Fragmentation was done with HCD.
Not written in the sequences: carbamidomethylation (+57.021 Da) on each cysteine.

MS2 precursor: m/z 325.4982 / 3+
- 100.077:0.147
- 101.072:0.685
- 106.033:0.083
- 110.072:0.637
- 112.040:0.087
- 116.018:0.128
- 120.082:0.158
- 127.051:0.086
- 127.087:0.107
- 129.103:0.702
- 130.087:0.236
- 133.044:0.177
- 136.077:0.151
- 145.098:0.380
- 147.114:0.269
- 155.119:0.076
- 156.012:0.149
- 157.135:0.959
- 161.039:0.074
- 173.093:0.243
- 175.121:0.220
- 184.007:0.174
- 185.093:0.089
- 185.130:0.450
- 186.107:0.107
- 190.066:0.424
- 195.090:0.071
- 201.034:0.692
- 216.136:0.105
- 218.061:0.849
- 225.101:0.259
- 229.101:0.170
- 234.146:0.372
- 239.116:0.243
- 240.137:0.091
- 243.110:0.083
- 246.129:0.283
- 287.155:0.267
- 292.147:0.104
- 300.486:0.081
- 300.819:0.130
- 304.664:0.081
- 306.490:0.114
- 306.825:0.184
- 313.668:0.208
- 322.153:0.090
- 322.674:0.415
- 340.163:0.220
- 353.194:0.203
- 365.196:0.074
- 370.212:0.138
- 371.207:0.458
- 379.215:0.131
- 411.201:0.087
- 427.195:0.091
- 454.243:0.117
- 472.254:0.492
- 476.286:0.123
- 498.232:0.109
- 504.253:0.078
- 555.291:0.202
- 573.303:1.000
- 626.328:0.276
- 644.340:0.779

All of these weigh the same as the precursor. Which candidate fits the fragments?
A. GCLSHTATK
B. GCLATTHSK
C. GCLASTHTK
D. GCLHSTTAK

Answer: B
Ion matches (b and y): 5 for A, 11 for B, 7 for C and 5 for D.

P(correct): 99%
Assignments: 110.072 -> imm H, 129.103 -> y1-H2O, 130.087 -> y1-NH3, 133.044 -> imm C(cam), 145.098 -> AT-CO internal, 147.114 -> y1, 157.135 -> LA-CO internal, 173.093 -> AT internal, 185.130 -> LA internal, 186.107 -> y3^2+, 190.066 -> a2, 216.136 -> y2-H2O, 218.061 -> b2, 225.101 -> HS internal, 234.146 -> y2, 239.116 -> TH internal, 287.155 -> y5^2+, 306.490 -> y8^3+, 313.668 -> y6-H2O^2+, 322.153 -> TTH-H2O internal, 322.674 -> y6^2+, 340.163 -> TTH internal, 353.194 -> y3-H2O, 370.212 -> y7-H2O^2+, 371.207 -> y3, 379.215 -> y7^2+, 411.201 -> ATTH internal, 427.195 -> TTHS internal, 454.243 -> y4-H2O, 472.254 -> y4, 555.291 -> y5-H2O, 573.303 -> y5, 626.328 -> y6-H2O, 644.340 -> y6